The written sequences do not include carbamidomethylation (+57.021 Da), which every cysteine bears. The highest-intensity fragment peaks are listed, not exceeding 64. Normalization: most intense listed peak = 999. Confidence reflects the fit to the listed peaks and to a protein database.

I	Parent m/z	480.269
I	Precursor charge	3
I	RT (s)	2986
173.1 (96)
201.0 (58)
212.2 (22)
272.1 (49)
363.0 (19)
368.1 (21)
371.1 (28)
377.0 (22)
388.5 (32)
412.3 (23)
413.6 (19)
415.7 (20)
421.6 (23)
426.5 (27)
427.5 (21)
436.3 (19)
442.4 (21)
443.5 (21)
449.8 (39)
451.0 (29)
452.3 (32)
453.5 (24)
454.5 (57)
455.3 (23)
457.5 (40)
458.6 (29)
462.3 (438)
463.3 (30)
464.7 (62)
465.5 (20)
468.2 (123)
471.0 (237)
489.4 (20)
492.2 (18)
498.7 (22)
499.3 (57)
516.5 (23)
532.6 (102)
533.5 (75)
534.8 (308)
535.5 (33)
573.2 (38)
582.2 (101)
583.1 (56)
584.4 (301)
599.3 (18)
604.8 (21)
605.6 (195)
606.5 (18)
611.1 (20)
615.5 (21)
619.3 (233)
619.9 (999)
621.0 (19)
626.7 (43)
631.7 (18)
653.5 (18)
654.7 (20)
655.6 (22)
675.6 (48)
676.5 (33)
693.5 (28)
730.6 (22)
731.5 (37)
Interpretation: SLAVAVYNHYK[+8.0142]R[+10.0083]
Conf.: 99%
Modified residues: a heavy SILAC label on K11 and a heavy SILAC label on R12
Formula: C53[13C]12H101N13[15N]6O17
Matched intensity: 41%
Cleavages seen: 4 of 11
Protein's organism: Staphylococcus aureus
Assignments: {"499.3": "y7++", "534.8": "y8++", "584.4": "y9++", "619.9": "y10++", "201.0": "b2", "272.1": "b3", "371.1": "b4", "442.4": "b5", "173.1": "a2"}

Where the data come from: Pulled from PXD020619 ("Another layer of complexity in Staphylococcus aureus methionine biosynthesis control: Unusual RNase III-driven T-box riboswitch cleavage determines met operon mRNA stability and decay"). Material from Staphylococcus aureus subsp. aureus str. Newman was analysed. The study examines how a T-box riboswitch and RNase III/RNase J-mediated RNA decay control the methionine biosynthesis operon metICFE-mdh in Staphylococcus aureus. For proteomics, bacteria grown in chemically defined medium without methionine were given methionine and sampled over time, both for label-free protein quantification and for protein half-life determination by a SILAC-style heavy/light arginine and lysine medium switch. Protease used: trypsin. MS2 fragmentation method: CID. Fragment m/z values are accurate only to about 0.5.